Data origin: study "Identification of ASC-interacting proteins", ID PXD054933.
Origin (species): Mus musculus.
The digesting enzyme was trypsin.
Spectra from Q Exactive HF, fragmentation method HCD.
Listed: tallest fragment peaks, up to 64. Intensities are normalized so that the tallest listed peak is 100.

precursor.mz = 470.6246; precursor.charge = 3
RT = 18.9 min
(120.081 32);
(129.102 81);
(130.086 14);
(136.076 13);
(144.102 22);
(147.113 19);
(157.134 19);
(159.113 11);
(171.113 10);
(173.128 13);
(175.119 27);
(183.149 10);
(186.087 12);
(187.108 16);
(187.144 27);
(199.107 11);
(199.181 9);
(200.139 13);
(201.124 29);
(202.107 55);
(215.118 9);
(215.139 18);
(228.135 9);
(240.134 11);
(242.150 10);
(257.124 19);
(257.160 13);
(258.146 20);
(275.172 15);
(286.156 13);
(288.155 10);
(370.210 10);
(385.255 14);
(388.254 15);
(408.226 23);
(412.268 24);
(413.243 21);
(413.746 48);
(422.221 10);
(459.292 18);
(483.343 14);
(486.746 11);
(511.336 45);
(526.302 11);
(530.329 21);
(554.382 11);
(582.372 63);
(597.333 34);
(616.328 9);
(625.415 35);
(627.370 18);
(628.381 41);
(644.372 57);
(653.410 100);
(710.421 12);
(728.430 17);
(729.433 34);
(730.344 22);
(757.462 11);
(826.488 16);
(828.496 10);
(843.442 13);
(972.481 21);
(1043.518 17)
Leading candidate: RLAAVAAINAAIQK 99%
Modified residues: none
Elemental formula: C62H112N20O17
Calculated monoisotopic mass: 1408.8514 Da
Mass error: +0.4 ppm
Intensity explained: 43%
Source protein: Ras GTPase-activating-like protein IQGAP1 (Iqgap1, Q9JKF1)
Species: Mus musculus
Residues the ladder does not order: R1-A4
Fragment assignments: {"147.113": "y1", "275.172": "y2", "388.254": "y3", "459.292": "y4", "530.329": "y5", "644.372": "y6", "757.462": "y7", "828.496": "y8", "412.268": "b4", "511.336": "b5", "582.372": "b6", "653.410": "b7", "129.102": "y1-18", "130.086": "y1-17", "257.160": "y2-18", "258.146": "y2-17", "483.343": "a5", "625.415": "a7", "242.150": "internal AAV", "257.124": "internal NAA", "370.210": "internal AAIN"}